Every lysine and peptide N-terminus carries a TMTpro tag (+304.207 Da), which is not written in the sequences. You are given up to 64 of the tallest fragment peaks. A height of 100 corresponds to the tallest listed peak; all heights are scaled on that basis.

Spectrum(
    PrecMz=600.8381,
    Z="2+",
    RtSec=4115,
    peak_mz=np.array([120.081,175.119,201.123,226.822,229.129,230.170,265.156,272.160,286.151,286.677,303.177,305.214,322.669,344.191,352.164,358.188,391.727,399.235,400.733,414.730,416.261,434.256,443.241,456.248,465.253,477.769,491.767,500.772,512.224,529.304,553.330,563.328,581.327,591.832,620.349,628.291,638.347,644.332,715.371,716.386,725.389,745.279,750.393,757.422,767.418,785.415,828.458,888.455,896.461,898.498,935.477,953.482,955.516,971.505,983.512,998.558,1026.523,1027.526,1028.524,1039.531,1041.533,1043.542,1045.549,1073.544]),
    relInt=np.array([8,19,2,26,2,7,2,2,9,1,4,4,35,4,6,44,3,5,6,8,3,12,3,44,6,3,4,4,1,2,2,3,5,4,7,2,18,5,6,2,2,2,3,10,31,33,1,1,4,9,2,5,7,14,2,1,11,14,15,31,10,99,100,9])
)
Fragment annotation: immonium F 120.08, y1 175.12, y2-NH3 229.13, y3-NH3 286.15, y3 303.18, tag ion 305.21, internal FGF 352.16, y4-NH3 399.24, y4 416.26, b1 434.26, a2 553.33, y5 563.33, b2 581.33, precursor-H2O++ 591.83, y6 620.35, b3 638.35, y7-NH3 750.39, a4 757.42, y7 767.42, b4 785.42, b5 898.50, b6 955.52
First choice: EFGFIGAR (prob. 99%)
Formula: C50[13C]7H86N12[15N]2O14
Error: -0.6 ppm
Intensity explained: 27%
Bonds covered: 7 of 7
Neutral mass: 1199.662 Da

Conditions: The peptides result from digestion with trypsin. Acquisition instrument: Orbitrap Fusion Lumos.